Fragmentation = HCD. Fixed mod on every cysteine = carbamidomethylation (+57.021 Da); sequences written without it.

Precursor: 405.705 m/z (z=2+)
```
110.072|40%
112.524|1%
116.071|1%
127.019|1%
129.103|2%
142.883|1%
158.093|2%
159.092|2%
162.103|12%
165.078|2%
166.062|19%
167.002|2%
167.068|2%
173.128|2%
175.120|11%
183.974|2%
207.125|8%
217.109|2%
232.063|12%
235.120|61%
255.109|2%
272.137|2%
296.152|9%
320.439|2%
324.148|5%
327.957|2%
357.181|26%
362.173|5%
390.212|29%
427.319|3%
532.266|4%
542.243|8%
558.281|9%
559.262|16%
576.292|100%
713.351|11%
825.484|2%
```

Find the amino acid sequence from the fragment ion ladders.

Charge 2+ and m/z 405.705 put the neutral mass of the precursor at 809.395 Da.

y series from the C-terminal end, starting value H2O + H+ (19.018):
y1 175.120: +156.102 = R
y3 390.212: +215.092 = maybe N + T, or Q + S; order not shown
y4 576.292: +186.080 = W
y5 713.351: +137.059 = H
MH+ minus the last y ion: 97.05 = P

These singly charged ions give only part of the sequence: PHW{215.092}R.

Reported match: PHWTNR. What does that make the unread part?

- TN: calculated 215.091, observed 215.092
The peptide's calculated mass is 809.393 Da.

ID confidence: 0.95
Ion assignments: 110.072 is imm(H), 158.093 is y1-NH3, 159.092 is imm(W), 175.120 is y1, 207.125 is a2, 217.109 is b2-H2O, 235.120 is b2, 272.137 is y2-NH3, 296.152 is HW-CO internal, 324.148 is HW internal, 357.181 is y5++, 390.212 is y3, 558.281 is y4-H2O, 559.262 is y4-NH3, 576.292 is y4, 713.351 is y5